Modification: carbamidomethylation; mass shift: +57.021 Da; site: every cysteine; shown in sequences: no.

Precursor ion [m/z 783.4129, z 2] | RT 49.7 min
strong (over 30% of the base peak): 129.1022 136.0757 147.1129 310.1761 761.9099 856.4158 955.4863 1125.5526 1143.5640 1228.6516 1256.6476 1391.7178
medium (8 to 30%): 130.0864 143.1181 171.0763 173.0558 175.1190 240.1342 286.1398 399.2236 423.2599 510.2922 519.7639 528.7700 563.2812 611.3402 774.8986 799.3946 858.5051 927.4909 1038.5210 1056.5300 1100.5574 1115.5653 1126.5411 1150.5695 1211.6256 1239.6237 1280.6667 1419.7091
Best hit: [+43.0058]-ELIRDEGVTSLYK
Match probability: 0.99
Elemental formula: C68H112N18O24; Mass error: +1.0 ppm; Matched intensity: 87%; Backbone bonds with an ion: 10 of 12; Measured neutral mass: 1564.811 Da
Annotation:
129.1022	y1-18
130.0864	y1-17
136.0757	imm(Y)
147.1129	y1
173.0558	b1
286.1398	b2
310.1761	y2
399.2236	b3
423.2599	y3
510.2922	y4
519.7639	b9-18^2
528.7700	b9^2
563.2812	b10-18^2
611.3402	y5
774.8986	prec-17^2
799.3946	b6
856.4158	b7
927.4909	a8
955.4863	b8
1038.5210	b9-18
1056.5300	b9
1115.5653	a10
1125.5526	b10-18
1126.5411	b10-17
1143.5640	b10
1150.5695	y10-17
1228.6516	a11
1239.6237	b11-17
1256.6476	b11
1391.7178	a12
1419.7091	b12

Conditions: The sample analysed here came from Homo sapiens. Sample conditions: clinical group: histologically normal; time: adult; material: natural killer cells; extract: basic reversed-phase peptide fractionation; method: basic reversed-phase fractionation, LTQ Orbitrap Elite; fraction: 27. Digestion was done with trypsin. Peptide fragmentation: HCD.